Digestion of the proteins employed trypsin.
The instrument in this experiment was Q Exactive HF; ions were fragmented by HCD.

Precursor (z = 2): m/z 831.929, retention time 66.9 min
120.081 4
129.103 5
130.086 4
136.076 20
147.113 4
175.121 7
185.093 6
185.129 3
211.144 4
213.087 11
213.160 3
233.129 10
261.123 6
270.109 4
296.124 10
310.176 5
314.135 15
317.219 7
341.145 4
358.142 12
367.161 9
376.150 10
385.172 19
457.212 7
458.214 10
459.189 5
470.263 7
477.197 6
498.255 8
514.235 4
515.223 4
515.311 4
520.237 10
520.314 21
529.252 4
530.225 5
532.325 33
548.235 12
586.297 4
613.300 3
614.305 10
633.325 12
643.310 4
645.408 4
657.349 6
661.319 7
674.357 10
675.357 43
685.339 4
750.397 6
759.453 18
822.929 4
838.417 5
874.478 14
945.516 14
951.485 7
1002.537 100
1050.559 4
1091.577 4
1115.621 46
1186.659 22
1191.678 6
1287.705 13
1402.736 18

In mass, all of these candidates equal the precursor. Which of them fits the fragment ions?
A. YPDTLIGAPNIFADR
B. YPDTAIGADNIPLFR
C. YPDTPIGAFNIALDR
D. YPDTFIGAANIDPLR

Selected: B, YPDTAIGADNIPLFR. Number of matched b and y ions: 8 for A, 17 for B, 8 for C and 8 for D.

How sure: 0.99
Fragment ions: 1002.54 is y9+; 1115.62 is y10+; 532.33 is y4+; 1186.66 is y11+; 136.08 is Imm-Y; 385.17 is internal PDTA; 1402.74 is y13+; 759.45 is y6+; 314.14 is internal PDT; 945.52 is y8+; 874.48 is y7+; 1287.71 is y12+; 548.24 is b5+; 633.33 is a6+; 358.14 is b3-H2O+; 213.09 is internal PD; 296.12 is internal PDT-H2O; 520.24 is a5+; 376.15 is b3+; 233.13 is a2+; 498.26 is internal PDTAI; 175.12 is y1+; 661.32 is b6+; 477.20 is b4+; 261.12 is b2+; 750.40 is y14++; 185.09 is internal PD-CO; 530.23 is b5-H2O+; 459.19 is b4-H2O+; 120.08 is Imm-F; 211.14 is internal IP; 643.31 is b6-H2O+; 822.93 is precursor-H2O++; 645.41 is y5+; 185.13 is internal AI